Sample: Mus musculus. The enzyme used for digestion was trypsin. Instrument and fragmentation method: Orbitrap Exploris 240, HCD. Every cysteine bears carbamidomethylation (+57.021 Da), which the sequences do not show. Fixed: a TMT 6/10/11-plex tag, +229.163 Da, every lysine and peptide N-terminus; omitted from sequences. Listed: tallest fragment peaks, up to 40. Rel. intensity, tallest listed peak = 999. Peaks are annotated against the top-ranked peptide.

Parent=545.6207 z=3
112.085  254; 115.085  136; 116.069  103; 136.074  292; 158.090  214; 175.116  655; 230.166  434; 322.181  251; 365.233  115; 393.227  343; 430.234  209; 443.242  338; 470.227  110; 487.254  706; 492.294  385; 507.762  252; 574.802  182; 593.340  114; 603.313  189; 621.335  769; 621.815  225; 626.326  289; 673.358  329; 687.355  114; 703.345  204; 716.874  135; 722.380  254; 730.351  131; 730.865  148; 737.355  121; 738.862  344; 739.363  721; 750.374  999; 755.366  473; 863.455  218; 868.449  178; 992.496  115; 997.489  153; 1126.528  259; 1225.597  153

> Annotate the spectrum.
y1 +R = 175.116, y4 +PAS = 430.234, y5 +G = 487.254, y6^2 +R = 322.181, y8^2 +IE = 443.242, y9^2 +E = 507.762, y11^2 +VE = 621.815, b1 +Y = 393.227, b2 +V = 492.294, b3 +E = 621.335, b4 +E = 750.374, b5 +I = 863.455, b6 +E = 992.496, b7^2 +R = 574.802, b8^2 +G = 603.313, b10^2 +PA = 687.355, b11^2 +S = 730.865, y1-NH3 = 158.090, y5-NH3 = 470.227, y6-NH3 = 626.326, y7-NH3 = 755.366, y8-NH3 = 868.449, y9-NH3 = 997.489, y10-NH3 = 1126.528, y11-NH3 = 1225.597, a1 = 365.233, a3 = 593.340, a4 = 722.380, imm(R-NH3) = 112.085, imm(Y) = 136.074, intact tag = 230.166

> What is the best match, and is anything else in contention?
YVEEIERGPASR
Certainty: 0.99
Other candidates: none in contention